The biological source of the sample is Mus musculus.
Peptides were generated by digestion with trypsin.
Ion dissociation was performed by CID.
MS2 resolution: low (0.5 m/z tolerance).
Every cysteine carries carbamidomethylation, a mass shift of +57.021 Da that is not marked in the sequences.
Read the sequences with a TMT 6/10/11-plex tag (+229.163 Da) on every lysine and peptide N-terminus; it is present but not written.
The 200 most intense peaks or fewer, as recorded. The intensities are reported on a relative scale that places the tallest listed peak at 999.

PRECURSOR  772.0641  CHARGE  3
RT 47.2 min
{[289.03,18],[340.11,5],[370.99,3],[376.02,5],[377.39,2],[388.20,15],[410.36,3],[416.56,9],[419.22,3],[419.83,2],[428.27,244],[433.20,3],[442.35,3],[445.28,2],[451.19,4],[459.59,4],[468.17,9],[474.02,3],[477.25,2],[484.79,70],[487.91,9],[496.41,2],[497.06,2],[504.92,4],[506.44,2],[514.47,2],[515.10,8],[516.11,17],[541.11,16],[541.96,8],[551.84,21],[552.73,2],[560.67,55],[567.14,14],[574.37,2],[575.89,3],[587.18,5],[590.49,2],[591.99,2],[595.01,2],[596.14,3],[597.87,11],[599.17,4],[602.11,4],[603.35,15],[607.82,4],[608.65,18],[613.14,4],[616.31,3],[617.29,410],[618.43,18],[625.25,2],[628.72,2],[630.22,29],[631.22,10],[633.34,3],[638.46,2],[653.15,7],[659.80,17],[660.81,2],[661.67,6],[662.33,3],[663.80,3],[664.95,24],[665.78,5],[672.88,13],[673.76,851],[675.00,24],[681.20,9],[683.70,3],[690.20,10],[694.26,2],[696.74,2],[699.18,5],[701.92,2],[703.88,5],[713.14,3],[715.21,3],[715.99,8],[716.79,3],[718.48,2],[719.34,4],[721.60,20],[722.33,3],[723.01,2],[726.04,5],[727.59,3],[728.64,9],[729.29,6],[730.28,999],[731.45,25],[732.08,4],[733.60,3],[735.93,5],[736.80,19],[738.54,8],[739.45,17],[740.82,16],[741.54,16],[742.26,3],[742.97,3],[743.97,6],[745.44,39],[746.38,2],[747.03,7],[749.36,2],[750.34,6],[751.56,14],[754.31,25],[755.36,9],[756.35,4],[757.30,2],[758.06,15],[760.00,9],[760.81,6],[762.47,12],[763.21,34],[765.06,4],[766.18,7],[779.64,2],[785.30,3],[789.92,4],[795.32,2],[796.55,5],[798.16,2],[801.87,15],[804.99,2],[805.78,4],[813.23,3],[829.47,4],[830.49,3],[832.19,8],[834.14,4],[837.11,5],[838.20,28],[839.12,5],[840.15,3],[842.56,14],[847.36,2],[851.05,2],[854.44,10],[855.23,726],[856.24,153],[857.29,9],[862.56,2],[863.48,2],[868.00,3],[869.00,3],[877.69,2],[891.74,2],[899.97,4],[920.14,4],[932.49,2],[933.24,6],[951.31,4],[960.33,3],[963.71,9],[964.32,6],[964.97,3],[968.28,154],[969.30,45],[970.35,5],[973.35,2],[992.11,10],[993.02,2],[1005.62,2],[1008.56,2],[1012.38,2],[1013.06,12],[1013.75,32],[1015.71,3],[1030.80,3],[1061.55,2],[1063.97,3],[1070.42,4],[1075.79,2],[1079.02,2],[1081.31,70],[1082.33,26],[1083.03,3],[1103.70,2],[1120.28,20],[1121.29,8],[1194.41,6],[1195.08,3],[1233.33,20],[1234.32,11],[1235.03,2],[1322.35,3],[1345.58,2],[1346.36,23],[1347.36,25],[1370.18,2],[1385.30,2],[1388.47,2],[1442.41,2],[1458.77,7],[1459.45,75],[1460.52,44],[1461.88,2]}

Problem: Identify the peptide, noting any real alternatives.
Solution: TNDANSCQIIIPQNQVNR
Estimated probability: 99%

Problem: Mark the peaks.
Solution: 428.27: y7^2 | 484.79: y8^2 | 560.67: b8^2 | 617.29: b9^2 | 630.22: y5 | 631.22: y5+i | 673.76: b10^2 | 730.28: b11^2 | 838.20: y7-17 | 839.12: y7-17+i | 855.23: y7 | 856.24: y7+i | 968.28: y8 | 969.30: y8+i | 1081.31: y9 | 1082.33: y9+i | 1120.28: b8 | 1121.29: b8+i | 1346.36: b10 | 1459.45: b11 | 1460.52: b11+i

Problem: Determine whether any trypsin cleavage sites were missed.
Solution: No.

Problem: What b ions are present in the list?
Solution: b8, b9, b10 and b11.

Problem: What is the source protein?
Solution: Rab GDP dissociation inhibitor alpha (Gdi1, P50396), residues 311 to 328 (shared; other genes: 1).